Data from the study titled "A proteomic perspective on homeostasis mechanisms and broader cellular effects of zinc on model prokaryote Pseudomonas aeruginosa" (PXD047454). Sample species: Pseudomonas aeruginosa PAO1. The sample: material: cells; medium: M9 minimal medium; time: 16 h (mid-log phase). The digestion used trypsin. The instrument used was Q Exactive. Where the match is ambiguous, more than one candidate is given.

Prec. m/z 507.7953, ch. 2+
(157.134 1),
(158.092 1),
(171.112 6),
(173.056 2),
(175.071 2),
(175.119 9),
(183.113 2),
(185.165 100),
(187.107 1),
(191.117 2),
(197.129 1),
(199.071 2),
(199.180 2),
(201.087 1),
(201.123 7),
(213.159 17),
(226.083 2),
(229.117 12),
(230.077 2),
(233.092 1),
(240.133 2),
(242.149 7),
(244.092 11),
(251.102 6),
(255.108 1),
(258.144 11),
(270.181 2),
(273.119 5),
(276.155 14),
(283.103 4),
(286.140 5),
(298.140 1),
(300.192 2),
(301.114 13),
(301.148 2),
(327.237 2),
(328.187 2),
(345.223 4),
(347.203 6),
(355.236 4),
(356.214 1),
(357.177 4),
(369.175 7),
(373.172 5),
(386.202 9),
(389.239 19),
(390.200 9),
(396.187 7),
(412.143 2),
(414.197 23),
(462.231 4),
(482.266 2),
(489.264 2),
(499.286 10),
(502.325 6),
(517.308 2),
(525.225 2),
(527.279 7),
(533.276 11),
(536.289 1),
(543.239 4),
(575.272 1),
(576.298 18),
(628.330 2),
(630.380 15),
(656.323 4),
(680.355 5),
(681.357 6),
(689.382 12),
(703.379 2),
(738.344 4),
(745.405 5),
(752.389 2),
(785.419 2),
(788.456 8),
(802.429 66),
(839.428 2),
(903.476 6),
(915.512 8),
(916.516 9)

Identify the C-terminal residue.
K, that is, lysine.

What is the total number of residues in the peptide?
The peptide has 10 residues.

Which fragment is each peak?
185.165 a2, 802.429 y8, 389.239 y3, 213.159 b2, 630.380 y6, 276.155 y2, 301.114 GDGA internal, 244.092 DGA internal, 258.144 y2-H2O, 499.286 parent-NH3++, 916.516 y9 13C, 915.512 y9, 242.149 GAL internal, 171.112 IG internal, 502.325 y4, 286.140 IGD internal, 745.405 y7, 357.177 DGAL internal, 355.236 GALI internal, 270.181 b3, 230.077 GDG internal, 173.056 GD internal, 356.214 LIE internal

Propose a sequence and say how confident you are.
1) VIGDGALIEK | secure
Further peaks fit a co-eluting peptide: LDVISVNEK/2 at m/z 508.78, with 229.117 b2, 328.187 b3, 390.200 y3, 489.264 y4, 576.298 y5, 689.382 y6, 903.476 y8